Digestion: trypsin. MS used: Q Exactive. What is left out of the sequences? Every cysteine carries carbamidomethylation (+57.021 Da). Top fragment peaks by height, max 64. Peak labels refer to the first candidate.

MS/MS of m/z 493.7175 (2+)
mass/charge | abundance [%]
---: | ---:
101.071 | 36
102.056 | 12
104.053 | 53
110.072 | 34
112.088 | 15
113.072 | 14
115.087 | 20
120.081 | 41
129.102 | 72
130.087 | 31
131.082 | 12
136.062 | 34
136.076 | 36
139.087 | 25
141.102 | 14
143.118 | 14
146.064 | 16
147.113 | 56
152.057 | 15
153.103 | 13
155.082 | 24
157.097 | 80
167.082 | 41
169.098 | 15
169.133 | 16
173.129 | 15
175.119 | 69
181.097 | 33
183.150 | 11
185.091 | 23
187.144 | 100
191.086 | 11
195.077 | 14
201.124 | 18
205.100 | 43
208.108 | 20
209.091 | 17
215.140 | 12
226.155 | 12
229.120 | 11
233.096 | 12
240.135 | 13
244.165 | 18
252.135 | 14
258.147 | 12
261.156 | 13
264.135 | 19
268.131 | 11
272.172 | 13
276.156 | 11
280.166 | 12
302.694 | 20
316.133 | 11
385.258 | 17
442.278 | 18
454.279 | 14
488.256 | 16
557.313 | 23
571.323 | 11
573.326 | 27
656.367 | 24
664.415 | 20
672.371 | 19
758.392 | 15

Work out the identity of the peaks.
147.113 y1, 276.156 y2, 573.326 y5, 233.096 b2, 129.102 y1-H2O, 130.087 y1-NH3, 258.147 y2-H2O, 656.367 y6-H3PO4, 316.133 b3-H3PO4, 205.100 a2, 102.056 immonium E, 104.053 immonium M

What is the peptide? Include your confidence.
TMT[+79.9663]PSLEK [almost certain]

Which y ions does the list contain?
y1, y2 and y5.

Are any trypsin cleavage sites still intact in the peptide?
The peptide contains none.

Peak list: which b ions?
b2.

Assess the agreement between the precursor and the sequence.
Calculated m/z 493.7169 implies an error of +1.3 ppm.